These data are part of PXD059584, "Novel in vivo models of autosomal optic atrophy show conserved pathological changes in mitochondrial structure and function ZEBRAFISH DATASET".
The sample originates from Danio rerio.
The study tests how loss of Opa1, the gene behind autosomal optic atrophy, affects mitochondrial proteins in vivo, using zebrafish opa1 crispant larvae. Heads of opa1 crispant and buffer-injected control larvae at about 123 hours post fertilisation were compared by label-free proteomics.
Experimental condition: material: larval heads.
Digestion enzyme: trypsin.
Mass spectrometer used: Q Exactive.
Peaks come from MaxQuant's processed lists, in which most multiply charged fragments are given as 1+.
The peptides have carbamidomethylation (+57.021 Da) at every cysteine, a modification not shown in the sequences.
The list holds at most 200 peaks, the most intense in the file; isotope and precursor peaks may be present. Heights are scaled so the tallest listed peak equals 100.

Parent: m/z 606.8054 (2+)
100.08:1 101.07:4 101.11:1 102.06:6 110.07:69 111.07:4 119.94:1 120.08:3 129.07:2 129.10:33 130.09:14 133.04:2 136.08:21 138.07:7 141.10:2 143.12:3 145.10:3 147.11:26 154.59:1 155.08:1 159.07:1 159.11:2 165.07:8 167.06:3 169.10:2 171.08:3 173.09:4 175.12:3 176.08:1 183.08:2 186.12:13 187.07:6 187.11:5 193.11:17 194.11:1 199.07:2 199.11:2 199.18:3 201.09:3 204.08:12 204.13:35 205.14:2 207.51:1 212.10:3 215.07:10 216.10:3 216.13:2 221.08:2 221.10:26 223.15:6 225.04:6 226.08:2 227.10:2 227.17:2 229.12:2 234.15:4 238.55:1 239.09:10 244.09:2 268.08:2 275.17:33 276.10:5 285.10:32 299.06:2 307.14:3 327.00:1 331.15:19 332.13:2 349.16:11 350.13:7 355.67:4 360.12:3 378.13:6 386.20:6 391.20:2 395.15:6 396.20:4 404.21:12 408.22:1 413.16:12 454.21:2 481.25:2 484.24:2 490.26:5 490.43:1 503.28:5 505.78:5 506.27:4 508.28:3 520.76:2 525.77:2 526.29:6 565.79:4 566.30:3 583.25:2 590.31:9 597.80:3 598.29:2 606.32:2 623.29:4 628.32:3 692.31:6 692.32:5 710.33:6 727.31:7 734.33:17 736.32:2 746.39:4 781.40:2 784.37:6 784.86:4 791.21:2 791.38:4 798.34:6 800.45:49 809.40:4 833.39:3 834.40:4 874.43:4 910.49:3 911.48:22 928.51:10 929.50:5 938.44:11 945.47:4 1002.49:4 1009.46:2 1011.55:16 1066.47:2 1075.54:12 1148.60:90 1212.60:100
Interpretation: HM(+15.99)QPLSVEAGK
Certainty: 0.99
Mods: oxidation on M2
Calculated monoisotopic mass: 1211.5969 Da
Mass error: -0.5 ppm
Matched intensity: 58%
Bond coverage: 9 of 10
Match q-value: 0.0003
Interpreted peaks: 147.11 = y1; 204.13 = y2; 275.17 = y3; 404.21 = y4; 503.28 = y5; 590.31 = y6; 800.45 = y8; 928.51 = y9; 1075.54 = y10; 285.10 = b2; 413.16 = b3; 623.29 = b5; 710.33 = b6; 355.67 = b6++; 809.40 = b7; 938.44 = b8; 1009.46 = b9; 129.10 = y1-H2O; 130.09 = y1-NH3; 186.12 = y2-H2O; 187.11 = y2-NH3; 386.20 = y4-H2O; 910.49 = y9-H2O; 911.48 = y9-NH3; 1011.55 = y10-CH4SO; 221.10 = b2-CH4SO; 349.16 = b3-CH4SO; 395.15 = b3-H2O; 692.32 = b6-H2O; 791.38 = b7-H2O; 396.20 = b7-H2O++; 781.40 = a7; 597.80 = precursor-H2O++; 598.29 = precursor-NH3++; 1212.60 = precursor; 526.29 = int PLSVE; 101.07 = Imm-Q; 101.11 = Imm-K; 102.06 = Imm-E; 110.07 = Imm-H; 111.07 = Imm-H M+1; 205.14 = y2 M+1